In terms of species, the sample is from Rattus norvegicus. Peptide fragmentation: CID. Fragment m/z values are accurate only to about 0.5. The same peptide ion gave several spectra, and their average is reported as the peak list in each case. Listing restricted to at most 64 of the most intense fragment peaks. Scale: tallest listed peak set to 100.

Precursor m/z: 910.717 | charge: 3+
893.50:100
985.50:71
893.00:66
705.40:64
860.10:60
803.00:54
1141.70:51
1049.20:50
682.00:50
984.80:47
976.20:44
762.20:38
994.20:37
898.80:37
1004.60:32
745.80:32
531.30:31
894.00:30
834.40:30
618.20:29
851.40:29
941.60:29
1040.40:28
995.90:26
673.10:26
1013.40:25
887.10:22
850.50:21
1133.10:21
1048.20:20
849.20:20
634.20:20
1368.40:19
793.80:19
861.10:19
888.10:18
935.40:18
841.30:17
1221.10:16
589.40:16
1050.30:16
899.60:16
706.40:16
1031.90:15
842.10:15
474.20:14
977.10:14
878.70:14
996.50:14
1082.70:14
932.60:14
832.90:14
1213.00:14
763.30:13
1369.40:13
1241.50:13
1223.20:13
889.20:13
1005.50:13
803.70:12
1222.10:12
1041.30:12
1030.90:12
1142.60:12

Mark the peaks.
474.20: y5, 531.30: y6, 618.20: y7, 705.40: y8, 834.40: y9, 935.40: y10, 589.40: y12++, 682.00: y14++, 745.80: y15++, 803.00: y16++, 860.10: y17++, 941.60: y18++, 984.80: y19++, 1141.70: y22++, 1223.20: y23++, 634.20: b6, 762.20: b7, 849.20: b8, 1368.40: b12, 841.30: b15++, 898.80: b16++, 1013.40: b18++, 1004.60: b18-H2O++, 1049.20: y20++ or y11, 706.40: y8 13C, 763.30: b7 13C, 1369.40: b12 13C

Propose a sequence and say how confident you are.
Q[Gln->pyro-Glu]SSYGQQSYNNQGQQNTESSGGQGGR
Confidence in the match: firm
Alternatives: none

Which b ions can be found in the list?
b6, b7, b8, b12, b15, b16 and b18.

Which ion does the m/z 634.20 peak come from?
The ion at m/z 634.20 is b6, corresponding to the first 6 residues (QSSYGQ), charge 1+.

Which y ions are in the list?
y5, y6, y7, y8, y9, y10, y12, y14, y15, y16, y17, y18, y19, y22 and y23.